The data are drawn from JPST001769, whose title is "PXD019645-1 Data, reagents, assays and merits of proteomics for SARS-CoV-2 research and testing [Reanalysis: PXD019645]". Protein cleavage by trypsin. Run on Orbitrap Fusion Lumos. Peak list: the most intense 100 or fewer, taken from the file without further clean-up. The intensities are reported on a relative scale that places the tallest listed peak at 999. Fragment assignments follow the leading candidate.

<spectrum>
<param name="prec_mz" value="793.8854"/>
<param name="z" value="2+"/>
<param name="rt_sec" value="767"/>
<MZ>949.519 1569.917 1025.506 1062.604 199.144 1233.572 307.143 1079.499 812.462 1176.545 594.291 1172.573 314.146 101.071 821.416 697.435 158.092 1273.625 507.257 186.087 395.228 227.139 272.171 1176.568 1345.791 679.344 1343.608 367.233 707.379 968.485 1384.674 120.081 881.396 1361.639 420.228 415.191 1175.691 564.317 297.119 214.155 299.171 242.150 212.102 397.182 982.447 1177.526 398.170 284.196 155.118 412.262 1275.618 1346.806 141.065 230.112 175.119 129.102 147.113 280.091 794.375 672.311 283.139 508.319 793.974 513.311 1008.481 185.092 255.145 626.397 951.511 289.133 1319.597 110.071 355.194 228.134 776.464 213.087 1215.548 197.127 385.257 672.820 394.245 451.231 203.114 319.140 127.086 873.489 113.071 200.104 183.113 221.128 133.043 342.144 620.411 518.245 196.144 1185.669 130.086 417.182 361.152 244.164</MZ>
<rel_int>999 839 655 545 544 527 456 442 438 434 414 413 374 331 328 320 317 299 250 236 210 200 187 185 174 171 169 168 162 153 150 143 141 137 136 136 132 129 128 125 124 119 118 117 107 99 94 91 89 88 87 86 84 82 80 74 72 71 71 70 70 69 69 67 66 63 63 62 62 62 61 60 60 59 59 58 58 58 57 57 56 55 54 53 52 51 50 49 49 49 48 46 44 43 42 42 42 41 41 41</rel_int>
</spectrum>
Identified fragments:
y1 +K	147.113
y2 +C[Carbamidomethyl]	307.143
y3 +L	420.228
y4 +S	507.257
y5 +S	594.291
y6 +L	707.379
y7 +N	821.416
y8 +F	968.485
y9 +G	1025.506
y10 +F	1172.573
y11 +T	1273.625
b2 +NA	186.087
b3 +Q	314.146
b4 +T	415.191
y1-H2O	129.102
y1-NH3	130.086
y2-H2O	289.133
y9-NH3	1008.481
b3-NH3	297.119
b4-H2O	397.182
b4-NH3	398.170
a2	158.092
GFN internal	319.140
SLC[Carbamidomethyl] internal	361.152
Q immonium	101.071
F immonium	120.081
C(cam) immonium	133.043
Matches:
1. NAQTFGFNLSSLC[Carbamidomethyl]K, confident
PTMs: carbamidomethylation on C13
Molecular formula: C69H107N19O22S
Backbone bonds with an ion: 12 of 13
Order not shown by the fragments: N1-A2